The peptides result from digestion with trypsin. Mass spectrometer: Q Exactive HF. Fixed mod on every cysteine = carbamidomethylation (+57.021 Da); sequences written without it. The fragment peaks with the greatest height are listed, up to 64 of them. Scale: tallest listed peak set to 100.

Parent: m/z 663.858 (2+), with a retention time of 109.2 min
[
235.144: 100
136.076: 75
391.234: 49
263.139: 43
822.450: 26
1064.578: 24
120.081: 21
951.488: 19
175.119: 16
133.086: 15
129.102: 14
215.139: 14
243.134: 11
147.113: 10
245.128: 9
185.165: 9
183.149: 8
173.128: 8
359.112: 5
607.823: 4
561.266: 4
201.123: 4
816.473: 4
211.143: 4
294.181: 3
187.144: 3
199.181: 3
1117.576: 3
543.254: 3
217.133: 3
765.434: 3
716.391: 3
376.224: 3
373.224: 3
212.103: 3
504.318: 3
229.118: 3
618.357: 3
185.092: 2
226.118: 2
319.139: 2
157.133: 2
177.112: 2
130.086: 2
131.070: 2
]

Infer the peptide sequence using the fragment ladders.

The neutral mass calculated from the precursor m/z 663.858 and charge 2+ is 1325.701 Da.

y series, read from the C-terminus, starting from water plus a proton (19.018):
y1 147.113: +128.095 = K
y2 294.181: +147.068 = F
y3 391.234: +97.053 = P
y4 504.318: +113.084 = L/I
y5 618.357: +114.039 = N
y6 765.434: +147.077 = F
y7 822.450: +57.016 = G
y8 951.488: +129.038 = E
y9 1064.578: +113.090 = L/I
From the end of the y ladder to the whole peptide (MH+): 262.13 = a gap that could be V + Y

From the N-terminus, the b series, with one proton (1.007) as its origin:
b2 263.139: +262.132 = a gap that could be V + Y
b3 376.224: +113.085 = L/I

Putting the steps together: [262.132]LEGFNLPFK. This is not a full sequence. Leu and Ile weigh the same, so both are written L.

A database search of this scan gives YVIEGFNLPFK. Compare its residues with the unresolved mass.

262.132 = YV (calculated 262.132)
Calculated mass 1325.702 Da; observed 1325.701 Da.

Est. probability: 99%
Labelled peaks: immonium F at 120.081 | y1-H2O at 129.102 | y1-NH3 at 130.086 | immonium Y at 136.076 | y1 at 147.113 | int LP-CO at 183.149 | int LP at 211.143 | int IE-CO at 215.139 | a2 at 235.144 | int IE at 243.134 | b2-H2O at 245.128 | b2 at 263.139 | y2 at 294.181 | int GFN at 319.139 | y3-H2O at 373.224 | b3 at 376.224 | y3 at 391.234 | y4 at 504.318 | y5 at 618.357 | y6 at 765.434 | y7 at 822.450 | y8 at 951.488 | y9 at 1064.578